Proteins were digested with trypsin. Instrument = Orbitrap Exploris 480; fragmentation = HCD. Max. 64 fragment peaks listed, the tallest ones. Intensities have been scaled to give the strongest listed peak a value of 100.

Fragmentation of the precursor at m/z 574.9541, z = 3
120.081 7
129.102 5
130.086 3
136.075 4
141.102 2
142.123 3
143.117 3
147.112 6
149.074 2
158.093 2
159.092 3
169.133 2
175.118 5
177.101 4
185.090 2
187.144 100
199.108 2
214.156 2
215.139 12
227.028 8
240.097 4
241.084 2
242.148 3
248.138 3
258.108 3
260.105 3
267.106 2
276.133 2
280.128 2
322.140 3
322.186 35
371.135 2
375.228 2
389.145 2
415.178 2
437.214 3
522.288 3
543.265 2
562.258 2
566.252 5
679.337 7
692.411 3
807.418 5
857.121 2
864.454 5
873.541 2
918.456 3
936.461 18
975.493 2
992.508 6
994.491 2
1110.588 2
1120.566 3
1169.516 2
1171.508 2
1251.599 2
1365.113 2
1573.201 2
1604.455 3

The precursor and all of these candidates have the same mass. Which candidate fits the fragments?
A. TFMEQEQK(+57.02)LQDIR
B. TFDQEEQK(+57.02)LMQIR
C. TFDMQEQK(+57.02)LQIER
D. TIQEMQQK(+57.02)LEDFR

Choose D, TIQEMQQK(+57.02)LEDFR. Compare the matched b and y ions: 1 for A, 1 for B, 1 for C and 10 for D.

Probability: 0.90
Annotated peaks:
m/z 120.081: imm F
m/z 158.093: y1-NH3
m/z 175.118: y1
m/z 187.144: a2
m/z 215.139: b2
m/z 240.097: internal QE-H2O
m/z 242.148: internal IQ
m/z 258.108: internal QE
m/z 260.105: internal MQ
m/z 322.186: y2
m/z 371.135: internal QEM-H2O
m/z 389.145: internal QEM
m/z 437.214: y3
m/z 566.252: y4
m/z 679.337: y5
m/z 864.454: y6
m/z 975.493: y7-NH3
m/z 992.508: y7
m/z 1120.566: y8
m/z 1251.599: y9